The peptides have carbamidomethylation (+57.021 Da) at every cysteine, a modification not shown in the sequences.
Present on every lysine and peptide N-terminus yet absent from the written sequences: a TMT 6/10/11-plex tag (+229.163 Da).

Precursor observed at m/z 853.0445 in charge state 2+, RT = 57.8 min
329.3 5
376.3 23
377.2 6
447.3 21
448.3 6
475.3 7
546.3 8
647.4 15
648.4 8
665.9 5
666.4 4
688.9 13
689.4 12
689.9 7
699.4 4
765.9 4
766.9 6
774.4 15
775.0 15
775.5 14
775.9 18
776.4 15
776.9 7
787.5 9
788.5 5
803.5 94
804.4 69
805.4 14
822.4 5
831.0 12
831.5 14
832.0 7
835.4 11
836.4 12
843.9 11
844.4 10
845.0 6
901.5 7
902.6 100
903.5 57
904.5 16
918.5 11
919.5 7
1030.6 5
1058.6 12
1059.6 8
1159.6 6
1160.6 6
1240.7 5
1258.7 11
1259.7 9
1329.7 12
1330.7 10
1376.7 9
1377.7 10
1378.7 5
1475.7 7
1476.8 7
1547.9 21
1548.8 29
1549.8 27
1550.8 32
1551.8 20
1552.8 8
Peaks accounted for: y1 +K at 376.3, y2 +A at 447.3, y3 +V at 546.3, y4 +T at 647.4, y6 +GV at 803.5, y7 +D at 918.5, y9 +TK at 1376.7, y9++ at 688.9, b1 +V at 329.3, b3 +TK at 787.5, b4 +D at 902.6, b6 +GV at 1058.6, b7 +T at 1159.6, b8 +V at 1258.7, b9 +A at 1329.7, y7-NH3 at 901.5, b8-H2O at 1240.7, a6 at 1030.6, precursor-H2O++ at 843.9, y1 isotope at 377.2, y2 isotope at 448.3, y4 isotope at 648.4, b3 isotope at 788.5, b4 isotope at 903.5, y7 isotope at 919.5, b6 isotope at 1059.6, b8 isotope at 1259.7, b9 isotope at 1330.7, y9 isotope at 1377.7
Peptide call: VTKDGVTVAK (almost certain, 99%)
Modified residues: only the fixed ones
Monoisotopic mass: 1704.0754 Da
Share of listed intensity explained: 52%

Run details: Organisms in this study: Homo sapiens and Bos taurus. The study maps C-terminal cyclic imide post-translational modifications in proteins and tests whether the E3 ligase adaptor cereblon recognises them as degrons. Proteomes of tissues (red blood cells, bovine lens) and human cell lines were profiled by TMT-labelled quantitative proteomics to see how cereblon regulates these modifications globally. Sample details: strain: HEK293T; material: cells. Digestion was done with trypsin. Fragment spectra were generated by CID and measured on Orbitrap Fusion Lumos. The fragment scans are low resolution (about ±0.5 m/z).